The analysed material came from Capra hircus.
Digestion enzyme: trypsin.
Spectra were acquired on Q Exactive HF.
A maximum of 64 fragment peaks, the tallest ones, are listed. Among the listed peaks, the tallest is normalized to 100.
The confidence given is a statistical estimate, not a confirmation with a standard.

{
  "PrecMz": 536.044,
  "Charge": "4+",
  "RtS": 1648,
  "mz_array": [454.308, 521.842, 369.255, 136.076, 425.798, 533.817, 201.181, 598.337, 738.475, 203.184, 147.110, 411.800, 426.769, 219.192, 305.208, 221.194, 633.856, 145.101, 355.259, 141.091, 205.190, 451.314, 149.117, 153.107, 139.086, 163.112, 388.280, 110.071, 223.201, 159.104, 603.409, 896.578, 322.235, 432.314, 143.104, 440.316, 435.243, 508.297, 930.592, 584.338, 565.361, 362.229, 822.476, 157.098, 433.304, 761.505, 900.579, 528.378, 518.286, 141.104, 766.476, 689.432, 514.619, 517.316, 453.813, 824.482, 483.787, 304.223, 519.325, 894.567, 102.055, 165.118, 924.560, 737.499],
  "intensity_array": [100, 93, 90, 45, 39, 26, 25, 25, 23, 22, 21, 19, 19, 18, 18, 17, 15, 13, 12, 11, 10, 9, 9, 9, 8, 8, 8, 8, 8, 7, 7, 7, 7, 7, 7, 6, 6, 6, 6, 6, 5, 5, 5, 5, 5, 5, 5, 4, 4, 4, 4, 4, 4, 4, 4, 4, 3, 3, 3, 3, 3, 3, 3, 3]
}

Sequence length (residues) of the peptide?
It contains 10 residues.

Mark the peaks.
102.06,Imm-E
136.08,Imm-Y
305.21,intact tag
369.26,b1(2+)
426.77,b2(2+)
433.30,y1-18
451.31,y1
533.82,b4(2+)
565.36,y2
598.34,b5(2+)
633.86,b6(2+)
737.50,b1

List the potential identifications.
  [iTRAQ8plex]-K[iTRAQ8plex]DVDEAYM[Oxidation]NK[iTRAQ8plex] (confidence 99%)

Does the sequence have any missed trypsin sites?
After K1; 1 in total.